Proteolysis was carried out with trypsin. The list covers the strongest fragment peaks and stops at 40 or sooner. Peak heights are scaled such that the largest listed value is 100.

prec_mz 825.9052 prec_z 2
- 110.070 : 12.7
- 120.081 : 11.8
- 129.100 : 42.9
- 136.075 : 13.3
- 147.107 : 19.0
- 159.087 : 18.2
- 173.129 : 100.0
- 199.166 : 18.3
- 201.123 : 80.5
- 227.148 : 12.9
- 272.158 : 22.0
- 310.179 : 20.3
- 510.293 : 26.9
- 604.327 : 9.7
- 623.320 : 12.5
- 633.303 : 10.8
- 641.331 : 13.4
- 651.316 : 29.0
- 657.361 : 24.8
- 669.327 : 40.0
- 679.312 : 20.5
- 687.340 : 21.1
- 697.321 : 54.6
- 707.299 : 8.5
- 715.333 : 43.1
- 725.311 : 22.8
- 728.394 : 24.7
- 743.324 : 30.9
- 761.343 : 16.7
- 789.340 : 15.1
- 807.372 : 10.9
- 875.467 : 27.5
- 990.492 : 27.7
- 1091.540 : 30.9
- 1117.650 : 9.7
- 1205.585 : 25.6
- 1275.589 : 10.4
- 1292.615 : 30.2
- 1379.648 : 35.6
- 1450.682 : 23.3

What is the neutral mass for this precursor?
Multiplying (m/z − 1.00728) by 2 gives a neutral mass of 1649.796 Da.

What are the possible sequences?
SLASSNTDFAFSLYK - 99%

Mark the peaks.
{"310.179": "y2", "510.293": "y4", "657.361": "y5", "728.394": "y6", "875.467": "y7", "990.492": "y8", "1091.540": "y9", "1205.585": "y10", "1292.615": "y11", "1379.648": "y12", "1450.682": "y13", "201.123": "b2", "272.158": "b3", "1275.589": "y11-NH3", "173.129": "a2", "120.081": "immonium F", "136.075": "immonium Y"}

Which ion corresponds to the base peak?
The peak at m/z 173.129 is assigned to a2, which represents the first 2 residues (SL), charge 1+, minus CO.

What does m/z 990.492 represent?
The signal at m/z 990.492 corresponds to y8, namely the last 8 residues (DFAFSLYK), charge 1+.

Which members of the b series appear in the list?
b2 and b3.

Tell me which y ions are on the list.
y2, y4, y5, y6, y7, y8, y9, y10, y11, y12 and y13.